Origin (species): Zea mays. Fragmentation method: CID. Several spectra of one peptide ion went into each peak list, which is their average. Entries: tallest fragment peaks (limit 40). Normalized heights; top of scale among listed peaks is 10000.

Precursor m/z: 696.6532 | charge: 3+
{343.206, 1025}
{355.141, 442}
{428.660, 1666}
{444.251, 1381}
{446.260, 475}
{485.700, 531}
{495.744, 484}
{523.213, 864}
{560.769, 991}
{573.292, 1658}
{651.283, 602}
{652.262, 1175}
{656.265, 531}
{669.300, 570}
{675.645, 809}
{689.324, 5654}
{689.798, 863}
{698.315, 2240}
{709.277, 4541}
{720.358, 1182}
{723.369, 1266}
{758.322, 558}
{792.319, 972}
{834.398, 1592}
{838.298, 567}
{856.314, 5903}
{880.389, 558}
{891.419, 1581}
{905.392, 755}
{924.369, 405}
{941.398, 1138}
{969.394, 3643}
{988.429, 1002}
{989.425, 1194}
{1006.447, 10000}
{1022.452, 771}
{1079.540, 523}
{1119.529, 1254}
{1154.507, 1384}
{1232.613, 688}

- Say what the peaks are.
  1006.447 [y9], 856.314 [b8], 709.277 [b7], 969.394 [b9], 428.660 [b8(2+)], 573.292 [y5], 834.398 [y7], 891.419 [y8], 444.251 [y4], 1119.529 [y10], 989.425 [y9-NH3], 720.358 [y6], 652.262 [b6], 941.398 [a9], 343.206 [y3], 988.429 [y9-H2O], 792.319 [b8-CH4SO], 523.213 [b5], 905.392 [b9-CH4SO], 1232.613 [y11], 838.298 [b8-H2O], 758.322 [b14(2+)], 355.141 [b7(2+)]

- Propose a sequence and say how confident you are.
  HAQDAEGM[Oxidation]LIN[Deamidated]GNFETAPR (confidence 0.99)